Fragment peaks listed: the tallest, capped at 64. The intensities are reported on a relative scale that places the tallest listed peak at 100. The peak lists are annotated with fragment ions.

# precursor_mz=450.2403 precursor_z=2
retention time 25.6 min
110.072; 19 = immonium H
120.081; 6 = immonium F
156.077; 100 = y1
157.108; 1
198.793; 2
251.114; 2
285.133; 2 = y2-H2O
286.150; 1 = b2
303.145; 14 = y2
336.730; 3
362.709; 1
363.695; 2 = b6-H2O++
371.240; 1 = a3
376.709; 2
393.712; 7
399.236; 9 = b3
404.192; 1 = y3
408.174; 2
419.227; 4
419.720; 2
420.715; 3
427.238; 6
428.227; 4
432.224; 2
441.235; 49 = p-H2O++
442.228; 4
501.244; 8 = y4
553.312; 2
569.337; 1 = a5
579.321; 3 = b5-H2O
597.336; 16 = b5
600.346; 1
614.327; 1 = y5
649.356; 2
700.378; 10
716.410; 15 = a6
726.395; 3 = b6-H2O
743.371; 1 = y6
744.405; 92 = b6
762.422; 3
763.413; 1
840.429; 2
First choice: RELPTFH (99%)
Chemical formula: C41H62N12O11
Theoretical neutral mass: 898.4661 Da
Mass error: -0.1 ppm
Matched intensity: 84%
Bonds covered: 6 of 6

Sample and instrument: Experimental condition: run type: standard. Fragmentation: HCD. The peptides are synthetic standards.